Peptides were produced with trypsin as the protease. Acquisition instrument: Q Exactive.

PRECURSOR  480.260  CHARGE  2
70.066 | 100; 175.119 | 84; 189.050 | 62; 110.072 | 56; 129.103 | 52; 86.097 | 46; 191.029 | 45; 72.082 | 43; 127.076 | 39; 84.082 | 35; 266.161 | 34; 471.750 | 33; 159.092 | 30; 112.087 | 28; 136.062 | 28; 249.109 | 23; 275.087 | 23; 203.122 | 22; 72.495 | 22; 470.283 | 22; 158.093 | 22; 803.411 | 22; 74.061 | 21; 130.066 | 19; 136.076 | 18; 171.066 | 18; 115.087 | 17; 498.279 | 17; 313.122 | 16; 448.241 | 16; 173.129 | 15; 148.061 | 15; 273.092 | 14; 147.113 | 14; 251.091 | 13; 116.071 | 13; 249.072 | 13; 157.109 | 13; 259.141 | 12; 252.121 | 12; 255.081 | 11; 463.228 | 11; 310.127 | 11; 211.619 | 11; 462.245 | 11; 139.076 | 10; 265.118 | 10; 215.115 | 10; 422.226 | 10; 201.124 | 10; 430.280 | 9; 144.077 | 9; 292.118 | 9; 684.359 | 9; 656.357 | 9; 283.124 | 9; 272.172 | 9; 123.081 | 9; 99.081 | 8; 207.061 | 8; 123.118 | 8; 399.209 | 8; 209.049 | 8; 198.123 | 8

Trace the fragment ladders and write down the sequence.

The 2+ precursor at m/z 480.260 corresponds to a neutral mass of 958.505 Da.

y series, reading in from the C-terminus, initial value water plus a proton (19.018):
y1 175.119: +156.101 = R
y3 462.245: +287.126 = possibly M + R, or T + W (order not shown)
y(n) 803.411: +341.166 = a gap that this step does not resolve
MH+ minus the last y ion: 156.10 = R

For the b series, read from the N-terminus and start from a proton (1.007):
b(n) 399.209: +398.202 = a gap that this step does not resolve
b(n) 498.279: +99.070 = V
b(n) 684.359: +186.080 = W
From the last b ion to the whole peptide (MH+, less water): 257.14 = possibly E + K, or R + T (order not shown)

From b 399.209, y 803.411 and the neutral mass: 242.10 = possibly N + Q (order not shown)
From b 684.359, y 175.119 and the neutral mass: 101.04 = T

Putting the steps together: R[gap 242.10]VWTR. This is not a full sequence.

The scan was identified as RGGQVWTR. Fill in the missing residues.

- GGQ: calculated 242.102, observed 242.10
Calculated mass 958.510 Da; observed 958.505 Da.

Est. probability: 90%
Matched peaks:
72.082	immonium V
74.061	immonium T
112.087	immonium R-NH3
157.109	y1-H2O
158.093	y1-NH3
159.092	immonium W
175.119	y1
259.141	y2-NH3
399.209	b4
462.245	y3
470.283	a5
471.750	precursor-NH3(2+)
498.279	b5
684.359	b6
803.411	y7